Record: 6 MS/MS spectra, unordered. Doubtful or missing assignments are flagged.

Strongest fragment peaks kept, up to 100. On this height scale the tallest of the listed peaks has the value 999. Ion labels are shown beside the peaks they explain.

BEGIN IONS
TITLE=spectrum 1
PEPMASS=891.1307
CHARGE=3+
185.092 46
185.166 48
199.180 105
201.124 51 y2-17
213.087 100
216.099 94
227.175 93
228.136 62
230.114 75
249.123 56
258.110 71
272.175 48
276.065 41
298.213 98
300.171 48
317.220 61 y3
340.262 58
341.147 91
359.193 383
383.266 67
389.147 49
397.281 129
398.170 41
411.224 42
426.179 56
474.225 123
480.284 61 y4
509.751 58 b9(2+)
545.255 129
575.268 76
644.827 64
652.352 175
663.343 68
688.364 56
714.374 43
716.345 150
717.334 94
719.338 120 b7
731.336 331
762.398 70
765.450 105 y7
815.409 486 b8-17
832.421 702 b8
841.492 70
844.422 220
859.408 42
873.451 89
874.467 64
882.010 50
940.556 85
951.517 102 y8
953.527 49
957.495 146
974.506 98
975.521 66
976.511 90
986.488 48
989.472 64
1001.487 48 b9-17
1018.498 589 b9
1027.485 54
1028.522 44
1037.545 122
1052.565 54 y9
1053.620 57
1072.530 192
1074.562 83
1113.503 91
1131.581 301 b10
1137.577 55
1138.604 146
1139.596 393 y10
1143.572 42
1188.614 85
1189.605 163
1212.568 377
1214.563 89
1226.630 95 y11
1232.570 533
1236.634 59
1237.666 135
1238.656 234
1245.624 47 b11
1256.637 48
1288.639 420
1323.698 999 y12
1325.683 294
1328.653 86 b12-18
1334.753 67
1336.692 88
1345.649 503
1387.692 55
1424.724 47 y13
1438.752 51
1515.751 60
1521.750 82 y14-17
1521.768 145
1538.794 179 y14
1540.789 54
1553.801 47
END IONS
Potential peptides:
  KPDGSYAIWINTPSSTWLTAYVAK with an M+2 precursor [0.99]
Calculated mass: 2668.3537 Da; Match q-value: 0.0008; Organism: Danio rerio

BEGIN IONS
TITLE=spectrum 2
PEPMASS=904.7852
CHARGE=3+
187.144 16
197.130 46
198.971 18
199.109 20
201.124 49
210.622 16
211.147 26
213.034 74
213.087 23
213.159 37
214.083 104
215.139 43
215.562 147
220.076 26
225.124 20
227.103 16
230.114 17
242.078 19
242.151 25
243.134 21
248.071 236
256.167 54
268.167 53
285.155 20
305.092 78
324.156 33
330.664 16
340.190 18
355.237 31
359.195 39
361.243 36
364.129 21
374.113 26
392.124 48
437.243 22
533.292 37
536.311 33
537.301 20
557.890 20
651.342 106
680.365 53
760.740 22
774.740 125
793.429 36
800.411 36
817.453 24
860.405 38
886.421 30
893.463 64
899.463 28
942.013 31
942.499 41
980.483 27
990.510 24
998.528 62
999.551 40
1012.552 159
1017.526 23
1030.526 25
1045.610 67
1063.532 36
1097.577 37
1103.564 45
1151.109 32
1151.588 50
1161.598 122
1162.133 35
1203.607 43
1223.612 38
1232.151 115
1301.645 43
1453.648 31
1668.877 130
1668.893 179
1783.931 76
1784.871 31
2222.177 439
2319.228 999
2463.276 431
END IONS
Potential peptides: unknown

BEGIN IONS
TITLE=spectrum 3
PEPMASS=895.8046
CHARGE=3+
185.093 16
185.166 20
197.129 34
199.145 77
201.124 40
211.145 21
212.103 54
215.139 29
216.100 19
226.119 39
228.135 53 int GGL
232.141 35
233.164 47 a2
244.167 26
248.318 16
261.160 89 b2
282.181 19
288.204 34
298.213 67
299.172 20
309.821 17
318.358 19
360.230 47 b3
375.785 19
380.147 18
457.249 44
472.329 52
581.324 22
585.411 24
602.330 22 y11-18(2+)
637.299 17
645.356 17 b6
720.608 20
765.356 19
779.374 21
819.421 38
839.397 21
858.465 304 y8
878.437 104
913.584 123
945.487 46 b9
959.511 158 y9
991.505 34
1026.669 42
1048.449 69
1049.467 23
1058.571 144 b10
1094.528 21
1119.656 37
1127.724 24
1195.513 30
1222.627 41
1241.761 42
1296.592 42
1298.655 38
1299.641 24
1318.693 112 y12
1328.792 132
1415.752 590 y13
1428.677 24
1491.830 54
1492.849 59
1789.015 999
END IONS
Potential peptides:
  FLVLGDWGGLPN(deam)PPYVTPIETATAR [0.45]
  FLVLGDWGGLPNPPYVTPIETATAR with an M+1 precursor [0.45]
Deamidation and a 13C precursor both add about 1 Da.
Organism: Danio rerio

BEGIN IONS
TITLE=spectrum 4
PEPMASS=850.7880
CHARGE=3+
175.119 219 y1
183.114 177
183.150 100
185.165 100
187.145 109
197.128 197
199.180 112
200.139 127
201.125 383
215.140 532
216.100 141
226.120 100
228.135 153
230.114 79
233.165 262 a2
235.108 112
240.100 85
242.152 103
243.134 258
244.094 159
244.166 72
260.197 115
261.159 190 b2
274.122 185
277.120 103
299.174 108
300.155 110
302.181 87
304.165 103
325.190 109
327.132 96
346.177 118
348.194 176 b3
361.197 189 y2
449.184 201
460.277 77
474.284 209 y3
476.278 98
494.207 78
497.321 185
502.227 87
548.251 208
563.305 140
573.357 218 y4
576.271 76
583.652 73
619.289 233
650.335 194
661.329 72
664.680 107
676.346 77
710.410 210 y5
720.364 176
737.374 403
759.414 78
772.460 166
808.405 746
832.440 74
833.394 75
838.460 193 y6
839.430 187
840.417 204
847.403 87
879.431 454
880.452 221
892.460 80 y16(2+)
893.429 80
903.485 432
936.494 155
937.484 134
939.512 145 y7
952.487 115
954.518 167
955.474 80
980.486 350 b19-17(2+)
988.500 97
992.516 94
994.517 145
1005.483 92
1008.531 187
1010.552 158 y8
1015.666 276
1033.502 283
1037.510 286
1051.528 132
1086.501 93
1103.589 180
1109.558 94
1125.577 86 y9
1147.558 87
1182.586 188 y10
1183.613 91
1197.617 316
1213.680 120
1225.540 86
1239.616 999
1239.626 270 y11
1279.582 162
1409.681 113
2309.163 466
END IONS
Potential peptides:
  LFSPLHALNFGIGGDATQHVLWR with an M+1 precursor [0.98]
Calculated mass: 2548.3339 Da; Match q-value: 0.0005; Organism: Danio rerio

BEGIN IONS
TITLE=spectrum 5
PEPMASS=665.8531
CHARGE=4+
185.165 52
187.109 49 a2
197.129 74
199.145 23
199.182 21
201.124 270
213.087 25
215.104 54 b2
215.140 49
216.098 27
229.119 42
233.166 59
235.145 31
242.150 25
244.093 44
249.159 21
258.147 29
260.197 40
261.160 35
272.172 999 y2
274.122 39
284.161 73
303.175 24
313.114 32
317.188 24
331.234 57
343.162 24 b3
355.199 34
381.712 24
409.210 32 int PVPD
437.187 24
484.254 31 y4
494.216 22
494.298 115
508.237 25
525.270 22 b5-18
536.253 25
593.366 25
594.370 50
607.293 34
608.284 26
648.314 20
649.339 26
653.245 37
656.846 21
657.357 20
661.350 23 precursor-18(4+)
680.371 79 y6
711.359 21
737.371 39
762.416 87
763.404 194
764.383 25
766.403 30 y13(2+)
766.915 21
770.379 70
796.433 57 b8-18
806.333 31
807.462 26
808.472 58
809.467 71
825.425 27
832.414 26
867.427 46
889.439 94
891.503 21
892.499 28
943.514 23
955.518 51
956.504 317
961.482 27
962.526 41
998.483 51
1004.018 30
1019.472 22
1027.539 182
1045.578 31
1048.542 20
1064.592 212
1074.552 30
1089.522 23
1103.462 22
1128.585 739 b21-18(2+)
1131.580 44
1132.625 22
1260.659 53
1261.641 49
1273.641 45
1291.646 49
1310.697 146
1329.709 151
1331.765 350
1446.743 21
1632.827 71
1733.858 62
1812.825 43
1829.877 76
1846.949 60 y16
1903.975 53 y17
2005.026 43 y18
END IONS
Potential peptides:
  VDQSILTGESVSVIKH(cam)TEPVPDPR [0.20]
  VDQSILTGESVSVIK(cam)HTEPVPDPR [0.15]
The peaks do not settle the modification site.

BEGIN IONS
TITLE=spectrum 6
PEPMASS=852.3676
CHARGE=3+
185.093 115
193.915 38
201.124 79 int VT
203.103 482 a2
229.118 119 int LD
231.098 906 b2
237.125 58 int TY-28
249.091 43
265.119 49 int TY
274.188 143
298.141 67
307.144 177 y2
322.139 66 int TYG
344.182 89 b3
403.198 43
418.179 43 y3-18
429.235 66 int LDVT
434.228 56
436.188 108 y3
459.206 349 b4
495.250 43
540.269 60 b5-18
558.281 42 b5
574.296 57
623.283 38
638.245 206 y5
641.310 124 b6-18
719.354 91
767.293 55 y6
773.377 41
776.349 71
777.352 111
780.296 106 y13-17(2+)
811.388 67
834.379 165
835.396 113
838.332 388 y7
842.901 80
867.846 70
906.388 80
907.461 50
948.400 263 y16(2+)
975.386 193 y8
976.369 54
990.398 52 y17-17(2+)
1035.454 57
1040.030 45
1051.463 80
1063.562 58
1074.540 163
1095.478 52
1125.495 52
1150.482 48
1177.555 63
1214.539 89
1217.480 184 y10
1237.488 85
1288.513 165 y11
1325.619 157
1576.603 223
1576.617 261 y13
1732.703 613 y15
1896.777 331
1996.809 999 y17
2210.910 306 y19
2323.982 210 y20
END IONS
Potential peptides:
  TELDVTYGVC(cam)QANQHAESDEC(cam)K with an M+1 precursor [0.99]
Calculated mass: 2553.0748 Da; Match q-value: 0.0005; Organism: Danio rerio

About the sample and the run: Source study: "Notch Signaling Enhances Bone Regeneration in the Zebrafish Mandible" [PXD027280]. Biological source: Danio rerio. The study asks how Notch signaling affects bone regeneration after mandibular injury in zebrafish, using pharmacological Notch inhibition and conditional transgenic Notch stimulation. Proteomics of the regenerating mandible tissue was used to examine how Notch shapes the metabolic landscape of the callus. Proteolysis was carried out with trypsin. The instrument in this experiment was Q Exactive HF. Where isotope peaks gave a fragment's charge, it was converted to its singly charged m/z.